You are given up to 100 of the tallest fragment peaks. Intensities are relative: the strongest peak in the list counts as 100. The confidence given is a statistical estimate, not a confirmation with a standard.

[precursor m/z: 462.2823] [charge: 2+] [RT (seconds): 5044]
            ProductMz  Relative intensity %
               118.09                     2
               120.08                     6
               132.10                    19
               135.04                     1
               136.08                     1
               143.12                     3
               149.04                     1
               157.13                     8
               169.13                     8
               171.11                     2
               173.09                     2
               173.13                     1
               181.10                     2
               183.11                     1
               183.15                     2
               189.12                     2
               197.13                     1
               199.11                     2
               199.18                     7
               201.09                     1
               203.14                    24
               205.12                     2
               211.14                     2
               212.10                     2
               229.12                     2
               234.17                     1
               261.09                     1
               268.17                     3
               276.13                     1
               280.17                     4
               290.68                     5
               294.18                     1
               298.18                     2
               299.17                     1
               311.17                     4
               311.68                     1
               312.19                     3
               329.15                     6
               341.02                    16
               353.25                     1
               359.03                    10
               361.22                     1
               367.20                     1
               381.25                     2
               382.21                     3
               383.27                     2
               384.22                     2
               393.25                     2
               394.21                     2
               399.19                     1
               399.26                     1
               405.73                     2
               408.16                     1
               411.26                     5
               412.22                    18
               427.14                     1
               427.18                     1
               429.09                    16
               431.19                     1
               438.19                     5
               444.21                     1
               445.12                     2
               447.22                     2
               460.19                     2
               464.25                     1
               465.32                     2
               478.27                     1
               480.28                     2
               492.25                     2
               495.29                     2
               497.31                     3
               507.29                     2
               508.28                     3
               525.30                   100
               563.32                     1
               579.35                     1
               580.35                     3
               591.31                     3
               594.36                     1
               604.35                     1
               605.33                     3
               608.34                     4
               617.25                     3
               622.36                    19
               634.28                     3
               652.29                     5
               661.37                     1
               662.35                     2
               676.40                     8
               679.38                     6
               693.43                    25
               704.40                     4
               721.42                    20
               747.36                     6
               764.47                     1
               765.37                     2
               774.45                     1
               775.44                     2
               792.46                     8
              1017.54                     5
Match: IPTVNPVAI 0.90; PITVNPVAI 0.10
These differ by one swap of neighbours.
Mods: none
Mass error: +1.4 ppm
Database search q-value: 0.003
Protein match: RNA-binding protein 47 (RBM47, A0AV96)
Position in protein: 431-439
Taxon: Homo sapiens
Residues the ladder does not order: I1-P2
Annotation for the leading candidate: 132.10 -> y1, 143.12 -> internal VA-28, 169.13 -> internal PV-28, 171.11 -> internal VA, 181.10 -> internal PT-18, 183.15 -> a2, 197.13 -> internal PV, 199.11 -> internal PT, 203.14 -> y2, 211.14 -> b2, 212.10 -> internal NP, 268.17 -> internal PVA, 280.17 -> internal PTV-18, 294.18 -> b3-18, 298.18 -> internal PTV, 311.17 -> internal VNP, 312.19 -> b3, 381.25 -> y4-18, 382.21 -> internal NPVA, 383.27 -> a4, 393.25 -> b4-18, 399.26 -> y4, 411.26 -> b4, 412.22 -> internal PTVN, 497.31 -> a5, 507.29 -> b5-18, 508.28 -> b5-17, 525.30 -> b5, 594.36 -> a6, 604.35 -> b6-18, 605.33 -> b6-17, 608.34 -> internal PTVNPV, 622.36 -> b6, 693.43 -> a7, 704.40 -> b7-17, 721.42 -> b7, 764.47 -> a8, 774.45 -> b8-18, 775.44 -> b8-17, 792.46 -> b8

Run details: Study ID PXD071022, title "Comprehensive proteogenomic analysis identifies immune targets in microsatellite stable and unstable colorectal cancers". Organism of origin: Homo sapiens. The sample: material: primary tumor tissue (large intestine); clinical group: mucinous adenocarcinoma; extract: HLA class I peptides (W6/32 immunoprecipitation). Take into account that no protease digestion was applied to these peptides. Acquisition instrument: Orbitrap Ascend.